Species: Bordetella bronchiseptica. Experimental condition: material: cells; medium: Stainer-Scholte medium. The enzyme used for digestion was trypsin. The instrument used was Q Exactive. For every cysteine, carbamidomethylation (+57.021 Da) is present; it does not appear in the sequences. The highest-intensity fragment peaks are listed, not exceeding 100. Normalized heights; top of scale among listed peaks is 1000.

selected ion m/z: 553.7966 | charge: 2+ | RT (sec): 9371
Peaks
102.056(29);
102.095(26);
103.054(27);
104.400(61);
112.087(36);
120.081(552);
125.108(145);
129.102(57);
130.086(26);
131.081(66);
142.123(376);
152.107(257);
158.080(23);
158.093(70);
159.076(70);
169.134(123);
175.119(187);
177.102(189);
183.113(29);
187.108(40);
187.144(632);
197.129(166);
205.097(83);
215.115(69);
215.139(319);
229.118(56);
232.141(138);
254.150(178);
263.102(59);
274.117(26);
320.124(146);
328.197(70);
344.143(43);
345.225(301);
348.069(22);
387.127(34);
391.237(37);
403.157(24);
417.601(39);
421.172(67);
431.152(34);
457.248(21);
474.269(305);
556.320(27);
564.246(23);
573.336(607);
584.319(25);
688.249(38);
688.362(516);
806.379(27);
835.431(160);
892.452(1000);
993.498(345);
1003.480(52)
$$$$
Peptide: LTGFDVEIGR
P(correct): 0.99
Molecular formula: C49H79N13O16
Theoretical neutral mass: 1105.5768 Da
Precursor mass error: +1.7 ppm
Bond coverage: 9 of 9
Protein match: ABC transporter, phosphonate, periplasmic substrate-binding protein (L490_2302, A0ABR4REC7)
Location: 57-66
Taxon: Bordetella bronchiseptica
Observed mass: 1105.579 Da
Residues whose order the peaks leave open: none
Peak labels:
- y1 +R, 175.119
- y2 +G, 232.141
- y3 +I, 345.225
- y4 +E, 474.269
- y5 +V, 573.336
- y6 +D, 688.362
- y7 +F, 835.431
- y8 +G, 892.452
- y9 +T, 993.498
- b2 +LT, 215.139
- y1-NH3, 158.093
- y2-NH3, 215.115
- y3-NH3, 328.197
- b2-H2O, 197.129
- b3-H2O, 254.150
- a2, 187.144
- internal-TG-CO, 131.081
- internal-TG, 159.076
- internal-GF-CO, 177.102
- internal-GF, 205.097
- internal-VE, 229.118
- internal-FD, 263.102
- internal-GFD, 320.124
- internal-DVE, 344.143
- internal-TGFD, 421.172
- immonium E, 102.056
- immonium R-NH3, 112.087
- immonium F, 120.081